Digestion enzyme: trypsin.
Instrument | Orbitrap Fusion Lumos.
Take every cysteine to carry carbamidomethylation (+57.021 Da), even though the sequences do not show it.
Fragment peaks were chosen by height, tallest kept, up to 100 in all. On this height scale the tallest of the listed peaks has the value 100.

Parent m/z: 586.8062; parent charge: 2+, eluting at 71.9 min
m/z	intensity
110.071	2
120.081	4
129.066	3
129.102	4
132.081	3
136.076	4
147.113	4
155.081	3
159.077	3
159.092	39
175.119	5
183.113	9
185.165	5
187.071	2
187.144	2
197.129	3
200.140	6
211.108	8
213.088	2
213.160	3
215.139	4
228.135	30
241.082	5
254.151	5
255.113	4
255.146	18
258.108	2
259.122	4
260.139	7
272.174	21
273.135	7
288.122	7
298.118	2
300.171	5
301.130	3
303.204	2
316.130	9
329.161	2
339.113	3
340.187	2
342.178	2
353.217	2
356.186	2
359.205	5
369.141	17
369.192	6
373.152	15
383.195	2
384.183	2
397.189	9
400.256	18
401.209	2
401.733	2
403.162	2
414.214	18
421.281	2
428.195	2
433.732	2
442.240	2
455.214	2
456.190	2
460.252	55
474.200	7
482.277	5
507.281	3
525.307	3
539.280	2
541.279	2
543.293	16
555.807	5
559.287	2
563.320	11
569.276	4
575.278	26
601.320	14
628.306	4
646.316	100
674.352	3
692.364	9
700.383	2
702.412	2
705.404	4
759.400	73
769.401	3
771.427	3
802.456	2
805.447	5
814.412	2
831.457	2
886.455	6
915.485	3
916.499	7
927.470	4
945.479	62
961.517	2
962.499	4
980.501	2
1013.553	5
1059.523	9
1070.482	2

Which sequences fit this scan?
LNWLADTSPR (prob. 99%)

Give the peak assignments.
mz,ion
175.119,y(1)
272.174,y(2)
359.205,y(3)
460.252,y(4)
575.278,y(5)
646.316,y(6)
759.400,y(7)
945.479,y(8)
1059.523,y(9)
228.135,b(2)
414.214,b(3)
814.412,b(7)
255.146,y(2)-NH3
342.178,y(3)-NH3
442.240,y(4)-H2O
628.306,y(6)-H2O
927.470,y(8)-H2O
211.108,b(2)-NH3
397.189,b(3)-NH3
200.140,a(2)
159.077,int(AD-CO)
187.071,int(AD)
273.135,int(NW-CO)
300.171,int(WL)
301.130,int(NW)
159.092,imm W

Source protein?
Malonyl-CoA decarboxylase C-terminal domain-containing protein (g.17887, A0A1B6GPL9, Cuerna arida), residues 478 to 487.